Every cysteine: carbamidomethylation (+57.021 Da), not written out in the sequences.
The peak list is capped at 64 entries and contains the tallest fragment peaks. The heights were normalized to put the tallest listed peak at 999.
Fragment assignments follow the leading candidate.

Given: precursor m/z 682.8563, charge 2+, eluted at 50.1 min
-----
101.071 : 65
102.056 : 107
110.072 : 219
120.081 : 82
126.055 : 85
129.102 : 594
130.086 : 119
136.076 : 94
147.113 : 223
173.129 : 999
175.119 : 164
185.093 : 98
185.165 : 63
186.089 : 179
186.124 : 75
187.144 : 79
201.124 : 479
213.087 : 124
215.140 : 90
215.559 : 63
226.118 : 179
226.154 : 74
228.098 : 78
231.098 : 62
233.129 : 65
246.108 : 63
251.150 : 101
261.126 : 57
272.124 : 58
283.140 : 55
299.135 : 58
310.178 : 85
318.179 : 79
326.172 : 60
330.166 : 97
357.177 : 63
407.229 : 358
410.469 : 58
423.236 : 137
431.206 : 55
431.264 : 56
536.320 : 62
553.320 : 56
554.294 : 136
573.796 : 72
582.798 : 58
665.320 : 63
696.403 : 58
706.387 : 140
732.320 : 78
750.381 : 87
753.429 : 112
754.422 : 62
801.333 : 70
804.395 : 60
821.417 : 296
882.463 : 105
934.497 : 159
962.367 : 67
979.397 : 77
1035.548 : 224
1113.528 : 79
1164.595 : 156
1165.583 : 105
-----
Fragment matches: Imm-E 102.056, y1-H2O 129.102, y1-NH3 130.086, Imm-Y 136.076, y1 147.113, a2 173.129, int. GK 186.124, int. TL-CO 187.144, b2 201.124, int. ET-H2O 213.087, int. TL 215.140, int. KP 226.154, int. ET 231.098, int. PY-CO 233.129, int. PY 261.126, y2 310.178, b3 330.166, y3 407.229, y10-H2O++ 573.796, y10++ 582.798, y6 706.387, y7-NH3 804.395, y7 821.417, y8 934.497, y9 1035.548, y10 1164.595
Best hit: SLETLDNGKPYK
How sure: 0.99
Modifications: none
Molecular formula: C60H97N15O21
Calculated monoisotopic mass: 1363.6983 Da
Precursor error: -0.2 ppm
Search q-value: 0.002
Measured neutral mass: 1363.698 Da
Termini: one end was not made by the enzyme

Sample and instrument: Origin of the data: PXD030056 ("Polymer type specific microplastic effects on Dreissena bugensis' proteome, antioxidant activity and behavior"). Source species: Dreissena rostriformis bugensis. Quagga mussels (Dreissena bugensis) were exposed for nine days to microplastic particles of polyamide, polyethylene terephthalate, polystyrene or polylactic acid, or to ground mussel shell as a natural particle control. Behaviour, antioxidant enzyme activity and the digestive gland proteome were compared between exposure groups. Sample conditions: material: digestive gland. Digestion protease: trypsin. MS instrument: Q Exactive HF-X.